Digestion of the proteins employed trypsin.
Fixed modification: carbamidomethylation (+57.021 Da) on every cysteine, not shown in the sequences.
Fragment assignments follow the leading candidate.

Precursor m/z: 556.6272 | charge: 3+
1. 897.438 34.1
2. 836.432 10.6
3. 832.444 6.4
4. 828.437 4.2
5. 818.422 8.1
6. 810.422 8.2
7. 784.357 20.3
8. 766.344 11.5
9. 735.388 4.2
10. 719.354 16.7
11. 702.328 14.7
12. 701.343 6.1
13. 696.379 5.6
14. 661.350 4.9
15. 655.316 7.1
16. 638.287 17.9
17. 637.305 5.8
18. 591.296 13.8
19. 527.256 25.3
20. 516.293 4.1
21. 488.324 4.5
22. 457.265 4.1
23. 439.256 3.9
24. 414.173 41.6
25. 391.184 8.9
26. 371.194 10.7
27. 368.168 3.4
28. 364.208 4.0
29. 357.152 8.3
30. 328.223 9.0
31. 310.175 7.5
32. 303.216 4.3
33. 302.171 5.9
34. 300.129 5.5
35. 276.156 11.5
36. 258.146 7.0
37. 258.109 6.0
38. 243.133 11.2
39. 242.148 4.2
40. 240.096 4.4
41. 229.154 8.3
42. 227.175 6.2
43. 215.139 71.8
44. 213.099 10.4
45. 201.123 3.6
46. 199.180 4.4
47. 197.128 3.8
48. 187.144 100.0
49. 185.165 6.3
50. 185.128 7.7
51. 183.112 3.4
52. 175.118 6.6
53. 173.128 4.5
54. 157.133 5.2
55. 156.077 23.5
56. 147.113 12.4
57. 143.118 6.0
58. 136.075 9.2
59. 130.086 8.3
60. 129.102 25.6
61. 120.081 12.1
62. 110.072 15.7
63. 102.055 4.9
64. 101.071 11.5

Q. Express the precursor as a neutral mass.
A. (m/z − 1.00728) × 3 = 1666.860 Da.

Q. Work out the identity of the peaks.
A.
- y1 +K, 147.113
- y2 +E, 276.156
- y3 +D, 391.184
- y5 +SI, 591.296
- y6 +Q, 719.354
- y7 +I, 832.444
- b4, 488.324
- b6 +SC, 735.388
- b7 +T, 836.432
- y1-H2O, 129.102
- y1-NH3, 130.086
- y2-H2O, 258.146
- y6-H2O, 701.343
- y6-NH3, 702.328
- b7-H2O, 818.422
- immonium Q, 101.071
- immonium E, 102.055
- immonium F, 120.081

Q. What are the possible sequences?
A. KLFVSCTIQSIDEK 99%

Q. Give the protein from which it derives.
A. Acyl-coenzyme A thioesterase THEM4 (Them4, Q3UUI3), residues 197 to 210.

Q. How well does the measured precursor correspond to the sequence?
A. The theoretical value, m/z 556.6273, yields a relative error of -0.1 ppm.

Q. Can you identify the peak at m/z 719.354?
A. m/z 719.354 is labelled y6, which refers to the last 6 residues (QSIDEK), charge 1+.